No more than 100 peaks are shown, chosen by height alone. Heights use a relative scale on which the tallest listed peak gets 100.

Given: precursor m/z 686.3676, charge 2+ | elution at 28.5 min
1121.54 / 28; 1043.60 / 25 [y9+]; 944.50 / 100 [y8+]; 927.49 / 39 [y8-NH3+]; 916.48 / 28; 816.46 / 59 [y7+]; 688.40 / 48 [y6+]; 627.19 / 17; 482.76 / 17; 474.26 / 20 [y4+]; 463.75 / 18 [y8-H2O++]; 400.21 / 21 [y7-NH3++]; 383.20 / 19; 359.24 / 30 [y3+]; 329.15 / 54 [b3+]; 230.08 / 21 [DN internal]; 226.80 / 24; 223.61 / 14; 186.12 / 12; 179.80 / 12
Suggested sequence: VDNVQQTLDALR [confident]
Molecular formula: C57H98N18O21 | Monoisotopic mass: 1370.7154 Da | Error: +3.8 ppm | Explained intensity: 72% | Bond coverage: 6 of 11 | Precursor neutral mass: 1370.721 Da

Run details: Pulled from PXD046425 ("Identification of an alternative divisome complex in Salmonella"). The origin of the sample is Salmonella enterica subsp. enterica serovar Typhimurium str. SL1344. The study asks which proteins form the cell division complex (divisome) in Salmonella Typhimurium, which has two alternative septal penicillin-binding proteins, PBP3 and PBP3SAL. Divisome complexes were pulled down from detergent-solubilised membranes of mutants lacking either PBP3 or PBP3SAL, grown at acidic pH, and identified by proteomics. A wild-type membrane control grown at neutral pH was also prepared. Conditions of this sample: strain: SL1344; material: membrane protein pull-down; genotype: deletion of PBP3SAL; medium: LB pH 4.6; time: mid-exponential phase; extract: NP-40 solubilised membrane proteins. Proteins were proteolysed with trypsin. Measured on Orbitrap Exploris 240.